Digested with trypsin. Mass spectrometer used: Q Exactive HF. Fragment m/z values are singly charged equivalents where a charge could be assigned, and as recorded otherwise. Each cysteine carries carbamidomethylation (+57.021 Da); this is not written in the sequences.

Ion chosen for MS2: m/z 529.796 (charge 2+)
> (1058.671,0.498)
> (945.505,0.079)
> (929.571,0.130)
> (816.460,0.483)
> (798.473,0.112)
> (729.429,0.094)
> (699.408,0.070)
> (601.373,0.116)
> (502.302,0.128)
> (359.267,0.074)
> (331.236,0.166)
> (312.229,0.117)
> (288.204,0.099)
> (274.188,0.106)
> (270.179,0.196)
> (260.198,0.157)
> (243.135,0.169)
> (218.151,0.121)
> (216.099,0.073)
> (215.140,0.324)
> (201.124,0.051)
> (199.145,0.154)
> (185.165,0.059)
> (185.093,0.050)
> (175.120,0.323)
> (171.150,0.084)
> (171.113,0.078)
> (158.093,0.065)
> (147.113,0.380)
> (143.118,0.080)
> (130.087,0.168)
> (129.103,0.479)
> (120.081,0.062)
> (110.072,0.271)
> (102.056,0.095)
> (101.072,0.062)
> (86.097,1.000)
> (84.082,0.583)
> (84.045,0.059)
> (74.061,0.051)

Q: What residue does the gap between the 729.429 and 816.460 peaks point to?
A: For a gap of 87.031, the match is serine (S), with residue mass 87.032.

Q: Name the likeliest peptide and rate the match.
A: LESGAVVEVR
Certainty: confident, 99%

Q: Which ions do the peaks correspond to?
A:
imm. E-H2O	84.045
imm. L/I	86.097
imm. E	102.056
y1-NH3	158.093
y1	175.120
a2	215.140
internal-SGA	216.099
b2	243.135
y2	274.188
y4	502.302
y5	601.373
y7	729.429
y8	816.460
y9	945.505

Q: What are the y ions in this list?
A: y1, y2, y4, y5, y7, y8 and y9.